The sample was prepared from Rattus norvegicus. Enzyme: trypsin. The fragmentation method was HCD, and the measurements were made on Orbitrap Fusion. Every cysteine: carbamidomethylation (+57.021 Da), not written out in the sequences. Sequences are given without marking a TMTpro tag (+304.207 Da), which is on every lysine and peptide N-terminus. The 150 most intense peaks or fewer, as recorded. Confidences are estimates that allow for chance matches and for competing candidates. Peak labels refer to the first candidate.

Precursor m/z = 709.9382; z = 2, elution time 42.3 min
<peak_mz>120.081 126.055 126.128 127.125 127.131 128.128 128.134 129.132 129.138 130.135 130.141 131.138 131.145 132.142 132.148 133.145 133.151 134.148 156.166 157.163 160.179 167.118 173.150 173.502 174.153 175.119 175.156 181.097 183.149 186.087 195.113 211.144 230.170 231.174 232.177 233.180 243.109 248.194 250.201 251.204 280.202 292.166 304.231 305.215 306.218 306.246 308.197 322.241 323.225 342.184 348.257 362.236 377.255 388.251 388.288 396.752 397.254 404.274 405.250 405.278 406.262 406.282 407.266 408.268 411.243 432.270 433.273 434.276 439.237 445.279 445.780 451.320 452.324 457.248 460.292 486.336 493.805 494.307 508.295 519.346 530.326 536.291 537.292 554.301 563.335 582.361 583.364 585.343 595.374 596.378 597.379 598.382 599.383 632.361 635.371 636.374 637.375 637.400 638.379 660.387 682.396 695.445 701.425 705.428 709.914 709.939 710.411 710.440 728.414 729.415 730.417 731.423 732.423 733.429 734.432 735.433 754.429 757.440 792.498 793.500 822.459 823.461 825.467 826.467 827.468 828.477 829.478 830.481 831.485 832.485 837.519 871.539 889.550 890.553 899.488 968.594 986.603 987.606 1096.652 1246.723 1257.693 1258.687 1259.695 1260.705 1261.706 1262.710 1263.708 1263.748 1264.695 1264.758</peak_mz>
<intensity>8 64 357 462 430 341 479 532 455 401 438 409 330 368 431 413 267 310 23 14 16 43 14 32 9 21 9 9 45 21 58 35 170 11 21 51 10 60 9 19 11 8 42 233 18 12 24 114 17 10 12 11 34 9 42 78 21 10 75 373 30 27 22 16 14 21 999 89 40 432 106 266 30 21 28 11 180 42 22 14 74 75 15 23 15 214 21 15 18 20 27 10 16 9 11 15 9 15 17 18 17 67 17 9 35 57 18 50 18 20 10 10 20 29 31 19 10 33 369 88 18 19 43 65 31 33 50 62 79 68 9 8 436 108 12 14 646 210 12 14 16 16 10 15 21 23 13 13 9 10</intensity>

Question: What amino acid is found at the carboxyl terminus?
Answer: K = lysine.

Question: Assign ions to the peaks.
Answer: 451.320: y1; 582.361: y2; 695.445: y3; 792.498: y4; 396.752: y4 2+; 889.550: y5; 445.279: y5 2+; 986.603: y6; 493.805: y6 2+; 433.273: b1; 530.326: b2; 837.519: b5; 405.278: a1; 599.383: a3; 701.425: p-NH3 2+; 709.939: p 2+; 167.118: PP-CO internal; 183.149: PL-CO internal; 195.113: PP internal; 211.144: PL internal; 292.166: PPP internal; 308.197: PPL internal; 342.184: PLM internal; 405.250: PPPL internal; 439.237: PPLM internal; 536.291: PPPLM internal; 305.215: tag ion; 126.128: reporter ion; 127.125: reporter ion; 127.131: reporter ion; 128.128: reporter ion; 128.134: reporter ion; 129.132: reporter ion; 129.138: reporter ion; 130.135: reporter ion; 130.141: reporter ion; 131.138: reporter ion; 131.145: reporter ion; 132.142: reporter ion; 132.148: reporter ion; 133.145: reporter ion; 133.151: reporter ion; 134.148: reporter ion; 306.218: tag ion iso1; 397.254: y4 2+ iso1; 406.282: a1 iso1; 434.276: b1 iso1; 445.780: y5 2+ iso1; 452.324: y1 iso1; 494.307: y6 2+ iso1; 537.292: PPPLM internal iso1; 583.364: y2 iso1; 710.440: p 2+ iso1; 793.500: y4 iso1; 890.553: y5 iso1; 987.606: y6 iso1

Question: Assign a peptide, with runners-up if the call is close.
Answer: QPPPLMK - 98%